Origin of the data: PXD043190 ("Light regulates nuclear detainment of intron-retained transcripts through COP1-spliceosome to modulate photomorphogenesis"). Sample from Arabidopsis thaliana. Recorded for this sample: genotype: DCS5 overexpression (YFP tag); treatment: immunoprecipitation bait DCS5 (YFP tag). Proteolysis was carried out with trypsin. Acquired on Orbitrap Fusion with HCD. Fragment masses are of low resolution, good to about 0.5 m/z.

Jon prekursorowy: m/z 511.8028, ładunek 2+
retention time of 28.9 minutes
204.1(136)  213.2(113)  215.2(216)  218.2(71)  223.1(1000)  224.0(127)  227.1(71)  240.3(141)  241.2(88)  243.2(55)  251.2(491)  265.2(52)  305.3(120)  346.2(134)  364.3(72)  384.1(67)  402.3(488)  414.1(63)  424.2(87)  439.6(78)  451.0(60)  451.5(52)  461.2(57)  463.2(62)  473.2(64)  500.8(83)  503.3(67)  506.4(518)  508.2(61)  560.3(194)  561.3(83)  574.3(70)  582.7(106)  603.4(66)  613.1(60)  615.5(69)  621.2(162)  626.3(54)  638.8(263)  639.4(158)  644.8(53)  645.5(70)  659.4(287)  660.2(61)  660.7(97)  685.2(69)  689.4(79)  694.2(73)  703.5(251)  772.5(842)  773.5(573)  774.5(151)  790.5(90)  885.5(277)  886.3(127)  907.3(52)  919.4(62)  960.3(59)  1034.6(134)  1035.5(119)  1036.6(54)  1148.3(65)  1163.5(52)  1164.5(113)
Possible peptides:
1) HIIVSAPSAK (0.99)
Modifications: none; Mass error: -1.0 ppm; Backbone bonds with an ion: 8 of 9; Protein: Cytokinin riboside 5'-monophosphate phosphoribohydrolase LOG1 (LOG1, Q8RUN2); Neutral mass: 1021.591 Da
Matched peaks:
ion	m/z
y2+	218.2
y3+	305.3
y4+	402.3
y5+	473.2
y6+	560.3
y7+	659.4
y8+	772.5
y9+	885.5
b2+	251.2
b3+	364.3
b4+	463.2
b3-H2O+	346.2
b6-H2O+	603.4
a2+	223.1
y6+ isotope	561.3
y7+ isotope	660.2
y9+ isotope	886.3